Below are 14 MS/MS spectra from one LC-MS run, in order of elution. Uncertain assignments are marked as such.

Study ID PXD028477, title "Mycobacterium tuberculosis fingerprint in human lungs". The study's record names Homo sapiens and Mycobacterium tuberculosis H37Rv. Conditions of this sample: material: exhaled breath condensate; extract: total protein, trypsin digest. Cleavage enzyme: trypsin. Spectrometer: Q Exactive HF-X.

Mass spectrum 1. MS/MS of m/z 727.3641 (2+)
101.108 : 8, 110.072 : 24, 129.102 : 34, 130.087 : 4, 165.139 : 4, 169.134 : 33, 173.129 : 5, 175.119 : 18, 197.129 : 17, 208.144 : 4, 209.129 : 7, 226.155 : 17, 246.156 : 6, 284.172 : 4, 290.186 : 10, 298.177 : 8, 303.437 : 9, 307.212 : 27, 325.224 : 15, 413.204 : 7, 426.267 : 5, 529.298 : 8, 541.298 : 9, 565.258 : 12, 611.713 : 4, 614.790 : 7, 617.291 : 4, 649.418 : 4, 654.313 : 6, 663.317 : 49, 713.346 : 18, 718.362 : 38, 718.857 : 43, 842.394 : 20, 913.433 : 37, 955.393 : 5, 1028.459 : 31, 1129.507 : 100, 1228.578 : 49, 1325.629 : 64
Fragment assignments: 101.11 = a1, 110.07 = imm H, 169.13 = internal PV-CO, 175.12 = y1, 197.13 = internal PV, 208.14 = b2-H2O, 209.13 = b2-NH3, 226.16 = b2, 246.16 = y2, 298.18 = internal PVT, 307.21 = b3-H2O, 325.22 = b3, 413.20 = internal PVTD, 426.27 = b4, 541.30 = b5, 565.26 = y10++, 614.79 = y11++, 654.31 = y12-H2O++, 663.32 = y12++, 713.35 = y6, 718.36 = precursor-H2O++, 718.86 = precursor-NH3++, 842.39 = y7, 913.43 = y8, 1028.46 = y9, 1129.51 = y10, 1228.58 = y11, 1325.63 = y12
Best match: KPVTDAENCHLAR (confidence 99%)
Precursor error: -0.5 ppm
Cleavages seen: 9 of 12
Organism: Bos taurus

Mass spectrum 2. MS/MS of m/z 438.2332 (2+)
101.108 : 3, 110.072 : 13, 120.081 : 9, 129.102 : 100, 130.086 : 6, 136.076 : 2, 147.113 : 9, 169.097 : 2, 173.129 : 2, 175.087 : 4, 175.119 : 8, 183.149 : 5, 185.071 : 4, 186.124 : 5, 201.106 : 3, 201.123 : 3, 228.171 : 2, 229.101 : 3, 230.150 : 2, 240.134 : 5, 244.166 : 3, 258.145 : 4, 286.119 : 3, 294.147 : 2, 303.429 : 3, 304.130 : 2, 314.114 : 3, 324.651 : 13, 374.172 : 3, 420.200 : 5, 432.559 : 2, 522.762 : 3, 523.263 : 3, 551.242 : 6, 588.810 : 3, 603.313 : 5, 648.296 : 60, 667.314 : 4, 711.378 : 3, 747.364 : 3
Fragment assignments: 101.11 = a1, 175.12 = y1, 228.17 = b2, 324.65 = y5++, 420.20 = y3, 551.24 = y4, 648.30 = y5, 747.36 = y6
Best match: KVPMMNR (confidence 99%)
Precursor error: +0.2 ppm
Cleavages seen: 5 of 6
Organism: Bos taurus

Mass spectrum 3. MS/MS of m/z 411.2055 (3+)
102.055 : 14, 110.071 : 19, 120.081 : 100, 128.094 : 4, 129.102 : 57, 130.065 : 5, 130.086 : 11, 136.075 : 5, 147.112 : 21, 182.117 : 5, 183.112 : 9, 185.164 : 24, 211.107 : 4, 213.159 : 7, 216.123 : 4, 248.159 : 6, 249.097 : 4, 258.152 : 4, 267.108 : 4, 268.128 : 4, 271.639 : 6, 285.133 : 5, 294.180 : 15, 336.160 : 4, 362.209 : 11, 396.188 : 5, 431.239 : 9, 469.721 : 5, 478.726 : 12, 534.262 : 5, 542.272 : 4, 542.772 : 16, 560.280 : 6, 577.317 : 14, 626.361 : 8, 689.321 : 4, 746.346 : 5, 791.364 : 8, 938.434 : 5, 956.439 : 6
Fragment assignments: no ion series assigned
Best match: none found

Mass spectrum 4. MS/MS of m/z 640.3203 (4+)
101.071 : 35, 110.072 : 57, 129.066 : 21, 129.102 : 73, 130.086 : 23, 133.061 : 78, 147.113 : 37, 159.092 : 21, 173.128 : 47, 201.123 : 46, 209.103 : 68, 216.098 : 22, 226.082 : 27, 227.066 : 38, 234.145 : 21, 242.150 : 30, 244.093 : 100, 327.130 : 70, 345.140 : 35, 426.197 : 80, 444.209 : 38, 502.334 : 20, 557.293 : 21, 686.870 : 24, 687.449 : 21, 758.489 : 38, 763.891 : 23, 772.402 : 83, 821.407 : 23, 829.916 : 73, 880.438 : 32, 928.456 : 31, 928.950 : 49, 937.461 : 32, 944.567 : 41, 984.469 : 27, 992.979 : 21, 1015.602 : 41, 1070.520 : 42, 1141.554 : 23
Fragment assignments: 101.07 = imm Q, 129.10 = y1-H2O, 130.09 = y1-NH3, 147.11 = y1, 159.09 = imm W, 173.13 = internal TV-CO, 201.12 = internal TV, 216.10 = a2, 226.08 = b2-H2O, 227.07 = b2-NH3, 242.15 = internal IQ, 244.09 = b2, 327.13 = b3-H2O, 345.14 = b3, 426.20 = b4-H2O, 444.21 = b4, 502.33 = y4, 557.29 = b5, 686.87 = y11++, 687.45 = y5, 758.49 = y6, 763.89 = y13-NH3++, 772.40 = y13++, 821.41 = y14-NH3++, 829.92 = y14++, 880.44 = y15++, 928.46 = y16-H2O++, 928.95 = y16-NH3++, 937.46 = y16++, 944.57 = y7, 992.98 = y17-NH3++, 1015.60 = y8
Best match: DQTVIQNTDGNNNEAWAK(+57.02)NLKK (confidence 85%); other (confidence 15%)
Precursor error: +0.0 ppm
Cleavages seen: 15 of 21
Organism: Bos taurus

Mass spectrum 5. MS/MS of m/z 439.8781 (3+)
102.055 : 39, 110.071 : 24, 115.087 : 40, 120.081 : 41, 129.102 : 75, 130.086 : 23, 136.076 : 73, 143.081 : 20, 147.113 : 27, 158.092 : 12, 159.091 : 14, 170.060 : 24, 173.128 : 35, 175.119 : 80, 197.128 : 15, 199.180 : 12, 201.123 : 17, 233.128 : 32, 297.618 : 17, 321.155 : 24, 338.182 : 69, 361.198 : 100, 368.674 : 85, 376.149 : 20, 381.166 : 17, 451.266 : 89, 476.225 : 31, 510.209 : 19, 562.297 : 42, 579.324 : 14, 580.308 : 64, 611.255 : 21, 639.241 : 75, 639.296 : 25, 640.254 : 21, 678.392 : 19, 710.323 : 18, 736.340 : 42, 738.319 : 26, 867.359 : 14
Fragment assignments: 102.06 = imm E, 110.07 = imm H, 136.08 = imm Y, 158.09 = y1-NH3, 159.09 = imm W, 175.12 = y1, 321.16 = y2-NH3, 338.18 = y2, 381.17 = b2, 451.27 = y3, 510.21 = b3, 562.30 = y4-H2O, 580.31 = y4, 710.32 = a5, 738.32 = b5, 867.36 = b6
Best match: WH(+57.02)EEVEIYR (confidence 55%); (+57.02)-WHEEVEIYR (confidence 20%); other (confidence 25%)
Positional isomers that this scan does not fully resolve.

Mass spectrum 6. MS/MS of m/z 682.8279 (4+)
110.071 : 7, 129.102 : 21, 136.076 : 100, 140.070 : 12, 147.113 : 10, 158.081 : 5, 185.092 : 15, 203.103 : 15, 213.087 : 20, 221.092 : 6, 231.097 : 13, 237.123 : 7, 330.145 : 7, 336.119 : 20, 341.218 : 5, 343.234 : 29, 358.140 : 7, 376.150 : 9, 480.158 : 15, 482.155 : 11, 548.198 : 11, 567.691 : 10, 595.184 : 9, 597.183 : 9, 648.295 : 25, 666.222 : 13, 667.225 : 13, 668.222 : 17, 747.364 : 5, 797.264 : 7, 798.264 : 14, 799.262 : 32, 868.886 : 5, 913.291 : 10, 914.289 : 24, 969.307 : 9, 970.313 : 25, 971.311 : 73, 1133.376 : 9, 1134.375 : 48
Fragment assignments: 110.07 = imm H, 648.30 = y5, 747.36 = y6
Best match: HTTERDFHVDEQTTVK(+57.02)VPMMNR (confidence 10%); HTTERDFH(+57.02)VDEQTTVKVPMMNR (confidence 10%); H(+57.02)TTERDFHVDEQTTVKVPMMNR (confidence 10%); other (confidence 70%)
Positional isomers that this scan does not fully resolve.

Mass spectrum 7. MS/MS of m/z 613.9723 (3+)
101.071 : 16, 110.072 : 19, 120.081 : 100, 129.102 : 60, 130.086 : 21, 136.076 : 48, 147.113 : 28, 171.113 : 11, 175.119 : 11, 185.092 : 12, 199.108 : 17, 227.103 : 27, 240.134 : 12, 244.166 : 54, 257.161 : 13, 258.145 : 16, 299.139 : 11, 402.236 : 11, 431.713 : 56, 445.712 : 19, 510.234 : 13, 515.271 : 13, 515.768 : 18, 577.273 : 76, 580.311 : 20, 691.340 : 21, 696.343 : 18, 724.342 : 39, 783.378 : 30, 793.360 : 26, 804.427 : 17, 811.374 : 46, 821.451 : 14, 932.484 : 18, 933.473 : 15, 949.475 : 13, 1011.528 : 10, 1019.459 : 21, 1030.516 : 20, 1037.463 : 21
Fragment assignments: 101.07 = imm Q, 120.08 = imm F, 129.10 = y1-H2O, 130.09 = y1-NH3, 147.11 = y1, 185.09 = internal SP, 257.16 = y2-H2O, 258.15 = y2-NH3, 445.71 = b8-H2O++, 510.23 = b9++, 515.27 = y9++, 577.27 = b5, 580.31 = y5, 691.34 = y6-NH3, 696.34 = a6, 724.34 = b6, 783.38 = b14++, 793.36 = b7-H2O, 804.43 = y7-NH3, 811.37 = b7, 821.45 = y7, 932.48 = y8, 1011.53 = y9-H2O, 1019.46 = b9
Best match: RFGSEFSPE(-18.01)LQASFQK (confidence 85%); other (confidence 15%)
Precursor error: -0.0 ppm
Cleavages seen: 8 of 15
Organism: Bos taurus

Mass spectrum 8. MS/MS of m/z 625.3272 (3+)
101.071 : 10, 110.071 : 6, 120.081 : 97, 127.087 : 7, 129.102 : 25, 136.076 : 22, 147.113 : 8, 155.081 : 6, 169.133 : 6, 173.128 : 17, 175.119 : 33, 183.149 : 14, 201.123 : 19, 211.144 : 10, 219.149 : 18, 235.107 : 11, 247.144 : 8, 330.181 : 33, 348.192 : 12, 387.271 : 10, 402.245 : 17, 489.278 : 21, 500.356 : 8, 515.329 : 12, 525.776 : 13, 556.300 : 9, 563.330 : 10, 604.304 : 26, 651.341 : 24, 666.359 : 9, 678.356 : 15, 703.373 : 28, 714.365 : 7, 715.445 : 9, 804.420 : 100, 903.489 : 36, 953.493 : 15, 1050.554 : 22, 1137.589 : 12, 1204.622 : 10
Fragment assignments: 110.07 = imm H, 120.08 = imm F, 175.12 = y1, 525.78 = y10++, 556.30 = y4, 651.34 = y13++, 714.37 = y6, 953.49 = y9, 1050.55 = y10, 1204.62 = y12
Best match: GTPLFGPPGPPAAASPFHR (confidence 90%)
Precursor error: -2.0 ppm
Cleavages seen: 7 of 18
Organism: Bos taurus

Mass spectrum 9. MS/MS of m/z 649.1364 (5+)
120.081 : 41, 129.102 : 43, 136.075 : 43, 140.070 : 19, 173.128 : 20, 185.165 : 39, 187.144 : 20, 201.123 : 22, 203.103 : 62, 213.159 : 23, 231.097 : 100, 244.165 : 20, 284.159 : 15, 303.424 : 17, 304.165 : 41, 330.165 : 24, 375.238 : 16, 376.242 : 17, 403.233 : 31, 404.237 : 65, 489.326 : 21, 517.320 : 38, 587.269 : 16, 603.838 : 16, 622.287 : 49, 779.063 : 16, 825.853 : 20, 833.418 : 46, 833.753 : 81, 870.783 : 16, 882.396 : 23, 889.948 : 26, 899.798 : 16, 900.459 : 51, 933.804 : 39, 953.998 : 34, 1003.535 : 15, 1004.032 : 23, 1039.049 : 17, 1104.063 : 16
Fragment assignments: 136.08 = imm Y, 203.10 = a2, 231.10 = b2, 330.17 = b3, 779.06 = y19+++, 833.42 = y20+++, 833.75 = y20+++ isotope, 889.95 = y14++, 933.80 = y23+++, 954.00 = y15++, 1003.54 = y16++, 1004.03 = y16++ isotope, 1039.05 = y17++
Best match: TEVLTSLYEEAVKEDN(+0.98)TIHWTRPQKPR (confidence 50%); TEVLTSLYEEAVKEDNTIHWTRPQ(+0.98)KPR (confidence 35%); other (confidence 15%)
Positional isomers that this scan does not fully resolve.
Organism: Bos taurus

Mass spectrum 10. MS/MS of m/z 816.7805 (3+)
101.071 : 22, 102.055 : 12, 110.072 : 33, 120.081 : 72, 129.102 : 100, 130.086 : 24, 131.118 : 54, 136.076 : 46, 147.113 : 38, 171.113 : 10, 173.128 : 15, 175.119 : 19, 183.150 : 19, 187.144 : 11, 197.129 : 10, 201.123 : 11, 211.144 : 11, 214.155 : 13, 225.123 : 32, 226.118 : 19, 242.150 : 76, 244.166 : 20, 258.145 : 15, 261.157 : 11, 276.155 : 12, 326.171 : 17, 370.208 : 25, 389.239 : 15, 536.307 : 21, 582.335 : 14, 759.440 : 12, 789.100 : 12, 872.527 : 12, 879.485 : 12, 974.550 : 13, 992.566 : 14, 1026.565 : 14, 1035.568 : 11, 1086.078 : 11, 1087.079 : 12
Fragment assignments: no ion series assigned
Best match: no confident match

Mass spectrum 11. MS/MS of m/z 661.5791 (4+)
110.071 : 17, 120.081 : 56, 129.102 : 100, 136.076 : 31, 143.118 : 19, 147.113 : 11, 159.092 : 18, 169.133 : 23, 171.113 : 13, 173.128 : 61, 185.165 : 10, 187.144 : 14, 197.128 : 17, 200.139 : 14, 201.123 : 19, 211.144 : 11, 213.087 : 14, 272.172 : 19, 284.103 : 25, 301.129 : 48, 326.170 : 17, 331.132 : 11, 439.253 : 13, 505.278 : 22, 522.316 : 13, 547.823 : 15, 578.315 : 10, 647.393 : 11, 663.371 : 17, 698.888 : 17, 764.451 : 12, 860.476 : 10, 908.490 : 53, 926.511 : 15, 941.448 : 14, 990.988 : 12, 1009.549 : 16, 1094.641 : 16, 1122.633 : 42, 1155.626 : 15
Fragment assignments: 110.07 = imm H, 120.08 = imm F, 173.13 = a2, 201.12 = b2, 272.17 = y2, 941.45 = y15++, 990.99 = y16++
Best match: SLFTDVVAEKDLFHC(+119.00)VSFTLPR (confidence 30%); other (confidence 70%)

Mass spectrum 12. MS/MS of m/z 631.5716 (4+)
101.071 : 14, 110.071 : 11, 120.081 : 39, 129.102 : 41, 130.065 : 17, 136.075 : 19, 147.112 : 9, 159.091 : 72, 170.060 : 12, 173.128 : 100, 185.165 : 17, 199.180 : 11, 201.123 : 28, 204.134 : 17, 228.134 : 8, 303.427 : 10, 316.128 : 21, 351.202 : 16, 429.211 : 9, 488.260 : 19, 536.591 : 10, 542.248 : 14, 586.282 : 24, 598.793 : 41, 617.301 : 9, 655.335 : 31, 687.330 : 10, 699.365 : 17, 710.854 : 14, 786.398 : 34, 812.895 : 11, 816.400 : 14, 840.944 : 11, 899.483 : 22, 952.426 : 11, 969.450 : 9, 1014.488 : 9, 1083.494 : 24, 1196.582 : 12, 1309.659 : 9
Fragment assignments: 101.07 = imm Q, 110.07 = imm H, 120.08 = imm F, 129.10 = y1-H2O, 147.11 = y1, 159.09 = imm W, 173.13 = a2, 201.12 = b2, 204.13 = y2, 228.13 = internal LN, 316.13 = internal WE, 351.20 = y3, 429.21 = internal IWE, 488.26 = y4, 542.25 = y9++, 598.79 = y10++, 617.30 = y5, 655.34 = y11++, 687.33 = b7, 710.85 = y12-H2O++, 786.40 = b8, 812.90 = y13++, 816.40 = y7, 899.48 = b9, 952.43 = y8-NH3, 969.45 = y8, 1083.49 = y9, 1196.58 = y10, 1309.66 = y11
Best match: TVGGKEDVIWELLNH(+15.99)AQEHFGK (confidence 90%)
Precursor error: +0.8 ppm
Cleavages seen: 14 of 21
Organism: Bos taurus

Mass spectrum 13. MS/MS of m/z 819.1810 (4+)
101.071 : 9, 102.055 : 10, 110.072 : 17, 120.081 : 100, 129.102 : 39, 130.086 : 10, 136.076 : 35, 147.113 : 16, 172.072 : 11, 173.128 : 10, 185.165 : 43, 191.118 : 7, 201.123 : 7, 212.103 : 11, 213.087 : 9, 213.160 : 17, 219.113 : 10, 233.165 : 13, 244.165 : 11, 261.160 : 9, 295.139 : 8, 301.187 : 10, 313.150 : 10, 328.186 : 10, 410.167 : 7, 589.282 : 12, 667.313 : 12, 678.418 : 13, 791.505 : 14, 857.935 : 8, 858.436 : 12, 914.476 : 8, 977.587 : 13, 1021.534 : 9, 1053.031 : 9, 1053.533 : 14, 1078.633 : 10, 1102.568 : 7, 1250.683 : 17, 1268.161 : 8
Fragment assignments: 102.06 = imm E, 120.08 = imm F, 129.10 = y1-H2O, 130.09 = y1-NH3, 136.08 = imm Y, 147.11 = y1, 173.13 = internal TV-CO, 185.17 = a2, 191.12 = internal FA-CO, 201.12 = internal TV, 212.10 = internal PN, 213.09 = internal DP, 213.16 = b2, 219.11 = internal FA, 295.14 = internal PNT-H2O, 313.15 = internal PNT, 328.19 = b3, 667.31 = y5, 857.94 = y13++, 858.44 = y13++ isotope, 914.48 = y14++, 1053.03 = y16++, 1053.53 = y16++ isotope, 1102.57 = y17++, 1268.16 = y20++
Best match: VLDPNTVFALVNYISFK(+57.02)GKWEKPFEM(+15.99)K (confidence 10%); VLDPNTVFALVNYISFKGK(+57.02)WEKPFEM(+15.99)K (confidence 10%); VLDPNTVFALVNYISFKGKWEK(+57.02)PFEM(+15.99)K (confidence 10%); other (confidence 70%)
Positional isomers that this scan does not fully resolve.

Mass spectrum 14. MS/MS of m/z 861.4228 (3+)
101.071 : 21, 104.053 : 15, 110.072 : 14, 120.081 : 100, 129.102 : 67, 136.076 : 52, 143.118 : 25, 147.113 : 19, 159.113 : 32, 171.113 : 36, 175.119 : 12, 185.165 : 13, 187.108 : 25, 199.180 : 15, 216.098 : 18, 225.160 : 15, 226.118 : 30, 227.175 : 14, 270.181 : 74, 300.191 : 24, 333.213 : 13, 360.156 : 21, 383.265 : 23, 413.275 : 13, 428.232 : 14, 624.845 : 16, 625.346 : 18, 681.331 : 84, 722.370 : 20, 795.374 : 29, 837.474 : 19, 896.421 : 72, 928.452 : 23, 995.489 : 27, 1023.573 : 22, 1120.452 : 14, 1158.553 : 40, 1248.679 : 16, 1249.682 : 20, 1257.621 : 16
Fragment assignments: 104.05 = imm M, 120.08 = imm F, 136.08 = imm Y, 175.12 = y1, 216.10 = internal TN, 360.16 = internal PFD, 428.23 = internal KPAM, 681.33 = y7, 722.37 = b6, 795.37 = y8, 896.42 = y9, 995.49 = y10, 1158.55 = y11, 1257.62 = y12
Best match: FFKPAMPFDLMVYVTNPD(-18.01)GSPAR (confidence 25%); FFKPAMPFDLMVYVTNPDGS(-18.01)PAR (confidence 15%); other (confidence 60%)
Positional isomers that this scan does not fully resolve.